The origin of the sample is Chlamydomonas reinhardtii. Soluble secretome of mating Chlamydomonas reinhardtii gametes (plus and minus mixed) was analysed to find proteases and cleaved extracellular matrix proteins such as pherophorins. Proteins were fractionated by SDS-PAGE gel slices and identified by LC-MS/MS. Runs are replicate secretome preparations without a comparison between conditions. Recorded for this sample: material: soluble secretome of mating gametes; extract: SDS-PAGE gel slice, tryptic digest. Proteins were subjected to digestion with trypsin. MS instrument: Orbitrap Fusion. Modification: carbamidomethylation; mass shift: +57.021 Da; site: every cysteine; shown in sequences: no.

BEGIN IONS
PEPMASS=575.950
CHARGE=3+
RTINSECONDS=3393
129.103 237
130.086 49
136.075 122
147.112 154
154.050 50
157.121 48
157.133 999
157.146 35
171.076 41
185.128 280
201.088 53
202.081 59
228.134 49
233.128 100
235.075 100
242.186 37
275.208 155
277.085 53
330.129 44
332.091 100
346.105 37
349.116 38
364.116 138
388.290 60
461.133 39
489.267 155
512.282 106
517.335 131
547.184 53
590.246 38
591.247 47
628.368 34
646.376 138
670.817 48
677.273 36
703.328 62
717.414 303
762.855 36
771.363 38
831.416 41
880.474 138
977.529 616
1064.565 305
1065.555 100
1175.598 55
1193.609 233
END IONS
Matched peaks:
a2: 157.133
y8: 977.529
y9: 1064.565
y6: 717.414
b2: 185.128
y1-H2O: 129.103
y10: 1193.609
y8^2: 489.267
y2: 275.208
y1: 147.112
y5: 646.376
int(SM[Oxidation]E): 364.116
y7: 880.474
y4: 517.335
Y immonium: 136.075
int(SM[Oxidation]): 235.075
int(PYAEEL): 703.328
y3: 388.290
int(NS): 202.081
y10-H2O: 1175.598
int(M[Oxidation]E): 277.085
int(AE): 201.088
y1-NH3: 130.086
int(LN): 228.134
y11^2: 670.817
int(AEE): 330.129
int(NSM[Oxidation]): 349.116
int(PYAEE): 590.246
y13^2: 771.363
int(LK): 242.186
int(SM[Oxidation]E-H2O): 346.105
y13-NH3^2: 762.855
y5-H2O: 628.368
Top hit: ALNSM[Oxidation]ESPYAEELKK
Confidence in the match: very strong
Modified residues: oxidation on M5 | Molecular formula: C74H120N18O27S | Calculated monoisotopic mass: 1724.8291 Da | Protein: Fructose-bisphosphate aldolase (CHLRE_01g006950v5, A8JCY4) | Location: 29-43 | Taxon: Chlamydomonas reinhardtii | Order taken from the database: A1-L2, N3-S4